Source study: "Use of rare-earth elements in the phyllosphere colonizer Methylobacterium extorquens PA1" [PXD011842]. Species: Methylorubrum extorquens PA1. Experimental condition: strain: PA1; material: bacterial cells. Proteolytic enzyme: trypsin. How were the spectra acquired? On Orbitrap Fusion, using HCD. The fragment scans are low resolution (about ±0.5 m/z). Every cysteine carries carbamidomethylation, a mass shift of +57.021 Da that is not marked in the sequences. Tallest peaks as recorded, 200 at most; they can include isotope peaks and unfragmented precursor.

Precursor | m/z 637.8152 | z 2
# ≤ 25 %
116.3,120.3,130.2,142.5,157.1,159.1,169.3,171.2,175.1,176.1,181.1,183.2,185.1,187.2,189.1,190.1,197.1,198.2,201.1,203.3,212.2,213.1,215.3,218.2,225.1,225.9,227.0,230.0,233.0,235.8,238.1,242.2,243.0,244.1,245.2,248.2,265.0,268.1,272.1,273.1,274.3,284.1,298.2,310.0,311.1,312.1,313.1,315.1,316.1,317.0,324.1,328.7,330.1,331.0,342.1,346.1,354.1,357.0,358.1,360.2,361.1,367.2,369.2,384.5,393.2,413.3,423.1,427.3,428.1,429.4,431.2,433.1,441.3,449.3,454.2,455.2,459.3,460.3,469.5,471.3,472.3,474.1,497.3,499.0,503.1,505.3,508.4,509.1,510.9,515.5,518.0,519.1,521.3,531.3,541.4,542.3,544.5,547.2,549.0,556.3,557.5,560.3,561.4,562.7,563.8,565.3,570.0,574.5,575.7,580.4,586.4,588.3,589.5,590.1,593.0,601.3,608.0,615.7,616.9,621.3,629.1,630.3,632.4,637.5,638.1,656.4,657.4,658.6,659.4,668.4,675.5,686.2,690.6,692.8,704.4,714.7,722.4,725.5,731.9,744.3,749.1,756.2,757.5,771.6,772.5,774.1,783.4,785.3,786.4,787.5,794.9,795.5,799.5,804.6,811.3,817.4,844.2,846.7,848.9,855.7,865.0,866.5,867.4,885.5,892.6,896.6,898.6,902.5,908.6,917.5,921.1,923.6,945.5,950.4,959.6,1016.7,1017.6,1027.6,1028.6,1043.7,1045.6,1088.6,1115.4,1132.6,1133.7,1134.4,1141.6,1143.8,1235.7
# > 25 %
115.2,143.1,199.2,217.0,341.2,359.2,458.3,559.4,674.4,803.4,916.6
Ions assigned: 175.1 y1+, 274.3 y2+, 361.1 y3+, 458.3 y4+, 559.4 y5+, 674.4 y6+, 803.4 y7+, 916.6 y8+, 1045.6 y9+, 1132.6 y10+, 143.1 b1+, 230.0 b2+, 359.2 b3+, 472.3 b4+, 601.3 b5+, 817.4 b7+, 441.3 y4-NH3+, 785.3 y7-H2O+, 898.6 y8-H2O+, 212.2 b2-H2O+, 341.2 b3-H2O+, 115.2 a1+, 360.2 b3+ isotope, 459.3 y4+ isotope, 560.3 y5+ isotope, 675.5 y6+ isotope, 804.6 y7+ isotope, 917.5 y8+ isotope, 1133.7 y10+ isotope
Matches: {"[Carbamyl]-VSELEDTPSVR": "fairly high, 85%"}
Mass error: +0.7 ppm
Matched intensity: 54%
Backbone bonds with an ion: 10 of 10
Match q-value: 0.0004